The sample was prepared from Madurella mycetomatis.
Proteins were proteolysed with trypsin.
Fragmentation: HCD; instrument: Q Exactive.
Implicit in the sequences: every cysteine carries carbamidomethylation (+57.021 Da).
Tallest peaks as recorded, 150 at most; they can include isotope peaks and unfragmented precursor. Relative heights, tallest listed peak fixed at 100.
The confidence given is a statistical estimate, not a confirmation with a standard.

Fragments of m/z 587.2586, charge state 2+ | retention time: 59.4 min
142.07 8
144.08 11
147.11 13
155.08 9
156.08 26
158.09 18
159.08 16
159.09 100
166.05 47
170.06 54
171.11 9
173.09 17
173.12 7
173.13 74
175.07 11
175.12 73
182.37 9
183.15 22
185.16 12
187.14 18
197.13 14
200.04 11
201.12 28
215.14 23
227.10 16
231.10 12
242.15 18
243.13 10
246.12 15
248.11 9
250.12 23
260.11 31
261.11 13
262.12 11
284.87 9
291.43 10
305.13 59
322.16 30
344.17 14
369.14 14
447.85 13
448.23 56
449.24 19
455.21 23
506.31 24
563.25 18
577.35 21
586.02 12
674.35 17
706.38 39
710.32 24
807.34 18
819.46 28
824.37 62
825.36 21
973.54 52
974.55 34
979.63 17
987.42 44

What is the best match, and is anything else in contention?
{"WYNFDSWR": "99%"}

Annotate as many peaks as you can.
y1 175.12
y3 448.23
y4 563.25
y5 710.32
y6 824.37
y7 987.42
y1-NH3 158.09
y2-NH3 344.17
y6-NH3 807.34
a2 322.16
imm W 159.09
y3 13C 449.24

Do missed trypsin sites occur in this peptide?
None.

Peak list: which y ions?
y1, y3, y4, y5, y6 and y7.

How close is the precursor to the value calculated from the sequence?
That is an error of -1.1 ppm, since the calculated m/z is 587.2592.

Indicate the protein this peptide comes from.
Zuotin (MMYC01_206854, A0A175VZQ4), residues 230 to 237.